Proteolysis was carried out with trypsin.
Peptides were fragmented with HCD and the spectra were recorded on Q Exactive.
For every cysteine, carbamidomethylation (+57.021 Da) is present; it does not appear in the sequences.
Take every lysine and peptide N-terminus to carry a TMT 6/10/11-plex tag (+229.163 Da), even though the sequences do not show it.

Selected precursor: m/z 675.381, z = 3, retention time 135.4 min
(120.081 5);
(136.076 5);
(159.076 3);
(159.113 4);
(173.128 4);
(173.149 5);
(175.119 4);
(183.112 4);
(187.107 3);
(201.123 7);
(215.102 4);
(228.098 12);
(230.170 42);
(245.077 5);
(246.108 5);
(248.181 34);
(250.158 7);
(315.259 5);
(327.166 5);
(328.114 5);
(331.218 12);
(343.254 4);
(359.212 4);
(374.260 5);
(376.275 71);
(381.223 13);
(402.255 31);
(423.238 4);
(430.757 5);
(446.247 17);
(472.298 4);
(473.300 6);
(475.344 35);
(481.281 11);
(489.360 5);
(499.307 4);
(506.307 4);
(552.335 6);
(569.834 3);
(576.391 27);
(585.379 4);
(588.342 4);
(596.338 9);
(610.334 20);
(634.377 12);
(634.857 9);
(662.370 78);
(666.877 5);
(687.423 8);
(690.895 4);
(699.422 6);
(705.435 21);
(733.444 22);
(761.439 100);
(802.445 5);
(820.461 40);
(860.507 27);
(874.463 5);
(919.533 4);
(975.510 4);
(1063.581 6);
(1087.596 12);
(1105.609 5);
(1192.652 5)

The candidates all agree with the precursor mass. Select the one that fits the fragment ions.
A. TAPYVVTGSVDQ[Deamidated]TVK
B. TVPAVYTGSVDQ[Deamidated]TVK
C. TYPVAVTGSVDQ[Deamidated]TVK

Candidate A, TAPYVVTGSVDQ[Deamidated]TVK.

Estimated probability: 99%
Peak annotations: imm Y at 136.076 | int. TG at 159.076 | int. SV-CO at 159.113 | int. VT-CO at 173.128 | int. VT-H2O at 183.112 | int. SV at 187.107 | int. VT at 201.123 | int. VD at 215.102 | int. TGS-H2O at 228.098 | intact tag at 230.170 | int. DQ[Deamidated] at 245.077 | int. TGS at 246.108 | b1 at 331.218 | a2 at 374.260 | y1 at 376.275 | b2 at 402.255 | y2 at 475.344 | b3 at 499.307 | y3 at 576.391 | a4 at 634.377 | b4 at 662.370 | y4-H2O at 687.423 | y4 at 705.435 | a5 at 733.444 | b5 at 761.439 | y5-H2O at 802.445 | y5 at 820.461 | b6 at 860.507 | y6 at 919.533 | y8 at 1063.581 | b9-H2O at 1087.596 | b9 at 1105.609